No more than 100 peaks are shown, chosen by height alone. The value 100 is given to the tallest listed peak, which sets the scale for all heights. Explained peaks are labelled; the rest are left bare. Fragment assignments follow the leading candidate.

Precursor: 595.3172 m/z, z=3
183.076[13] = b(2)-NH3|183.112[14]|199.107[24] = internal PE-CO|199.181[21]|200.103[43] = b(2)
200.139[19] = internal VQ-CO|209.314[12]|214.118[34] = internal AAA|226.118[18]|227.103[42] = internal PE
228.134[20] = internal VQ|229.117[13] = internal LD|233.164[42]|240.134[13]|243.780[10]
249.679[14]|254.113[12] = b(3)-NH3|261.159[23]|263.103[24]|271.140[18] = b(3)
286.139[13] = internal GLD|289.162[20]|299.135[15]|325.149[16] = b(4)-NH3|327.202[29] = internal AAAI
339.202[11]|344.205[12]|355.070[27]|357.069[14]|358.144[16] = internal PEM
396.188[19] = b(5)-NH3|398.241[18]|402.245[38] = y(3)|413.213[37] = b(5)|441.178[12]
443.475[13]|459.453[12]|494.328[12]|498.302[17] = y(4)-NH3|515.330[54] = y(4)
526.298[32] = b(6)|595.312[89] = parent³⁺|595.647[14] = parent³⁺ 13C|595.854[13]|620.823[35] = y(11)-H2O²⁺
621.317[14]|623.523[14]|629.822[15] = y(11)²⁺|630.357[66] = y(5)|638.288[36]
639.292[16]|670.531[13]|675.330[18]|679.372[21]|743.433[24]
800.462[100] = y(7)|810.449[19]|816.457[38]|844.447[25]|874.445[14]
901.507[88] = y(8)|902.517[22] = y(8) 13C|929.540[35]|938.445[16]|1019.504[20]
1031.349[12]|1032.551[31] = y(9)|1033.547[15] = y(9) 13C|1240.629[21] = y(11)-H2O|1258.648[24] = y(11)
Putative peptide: AQAAAIPEMTGLDLVQR
Reliability: confident
Modifications: none | Formula: C76H130N22O25S | Mass error: -0.0 ppm | Protein match: Carbamoyl phosphate synthase small chain (carA, Q8KGA2)

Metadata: The sample under study is from Chlorobaculum tepidum TLS. Enzymatic digestion was performed using trypsin. MS2 fragmentation method: HCD.